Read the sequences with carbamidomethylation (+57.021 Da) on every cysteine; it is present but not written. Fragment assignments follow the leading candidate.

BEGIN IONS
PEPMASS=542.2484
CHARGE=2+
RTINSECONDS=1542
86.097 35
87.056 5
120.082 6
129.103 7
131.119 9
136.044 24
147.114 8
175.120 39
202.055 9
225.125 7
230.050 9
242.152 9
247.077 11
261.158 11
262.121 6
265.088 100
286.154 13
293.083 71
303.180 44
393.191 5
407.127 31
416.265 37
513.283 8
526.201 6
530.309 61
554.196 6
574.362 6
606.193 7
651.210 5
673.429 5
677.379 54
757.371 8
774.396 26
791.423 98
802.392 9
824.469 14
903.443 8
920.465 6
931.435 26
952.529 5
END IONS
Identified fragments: 175.120 y1+ +R, 303.180 y2+ +Q, 416.265 y3+ +I, 530.309 y4+ +N, 677.379 y5+ +F, 791.423 y6+ +N, 920.465 y7+ +E, 293.083 b2+ +M(+31.99)E, 407.127 b3+ +N, 554.196 b4+ +F, 286.154 y2-NH3+, 513.283 y4-NH3+, 774.396 y6-NH3+, 903.443 y7-NH3+, 651.210 b5-NH3+, 136.044 a1+, 265.088 a2+, 526.201 a4+, 242.152 int(IQ), 262.121 int(NF), 86.097 Imm-L/I, 87.056 Imm-N, 120.082 Imm-F
Best candidate: M(+31.99)ENFNIQR, probability 0.90
PTMs: dioxidation on M1
Chemical formula: C44H70N14O16S
Calculated monoisotopic mass: 1082.4815 Da
Matched intensity: 82%
Cleavages seen: 7 of 7
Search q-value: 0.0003
Observed mass: 1082.482 Da
Order taken from the database: none

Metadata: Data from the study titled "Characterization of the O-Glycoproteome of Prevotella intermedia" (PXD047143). Biological source: Prevotella intermedia ATCC 25611 = DSM 20706. Experimental condition: strain: ATCC 25611. The protein sample was treated with trypsin for digestion. Which instrument? Orbitrap Fusion Lumos.